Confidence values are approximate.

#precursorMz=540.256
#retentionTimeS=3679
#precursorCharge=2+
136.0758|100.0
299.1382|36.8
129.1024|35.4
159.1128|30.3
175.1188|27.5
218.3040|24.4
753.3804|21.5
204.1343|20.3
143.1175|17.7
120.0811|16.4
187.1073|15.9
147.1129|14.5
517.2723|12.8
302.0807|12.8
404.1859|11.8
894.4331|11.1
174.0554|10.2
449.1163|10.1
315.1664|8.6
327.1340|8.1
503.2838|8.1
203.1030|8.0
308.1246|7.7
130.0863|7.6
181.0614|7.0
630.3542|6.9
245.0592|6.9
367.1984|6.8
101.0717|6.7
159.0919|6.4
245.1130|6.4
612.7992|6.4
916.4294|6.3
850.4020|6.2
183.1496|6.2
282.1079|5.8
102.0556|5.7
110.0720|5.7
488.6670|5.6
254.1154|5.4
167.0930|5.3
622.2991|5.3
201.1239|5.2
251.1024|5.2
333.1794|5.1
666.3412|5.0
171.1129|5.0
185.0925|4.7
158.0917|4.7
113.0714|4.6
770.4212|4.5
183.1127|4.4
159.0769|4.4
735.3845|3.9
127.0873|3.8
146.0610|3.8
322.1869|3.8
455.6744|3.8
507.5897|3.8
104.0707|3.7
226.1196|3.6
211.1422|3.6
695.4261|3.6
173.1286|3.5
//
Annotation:
* 129.10 = y1-H2O
* 130.09 = y1-NH3
* 136.08 = imm Y
* 147.11 = y1
* 299.14 = a2
* 308.12 = int(SYG)
* 315.17 = y2-H2O
* 327.13 = b2
* 333.18 = y2
* 503.28 = y4
* 666.34 = y5
* 753.38 = y6
* 916.43 = y7
Call: YYSYGLE[+57.0215]K
Match confidence: 75%

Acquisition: In terms of species, the sample is from Homo sapiens. The sample: material: CD4+ T helper cells (TH0 culture); treatment: UV crosslinking; extract: oligo-dT RNA interactome capture eluate, RNase treated. Digestion enzyme: trypsin. Instrument: Q Exactive HF, HCD.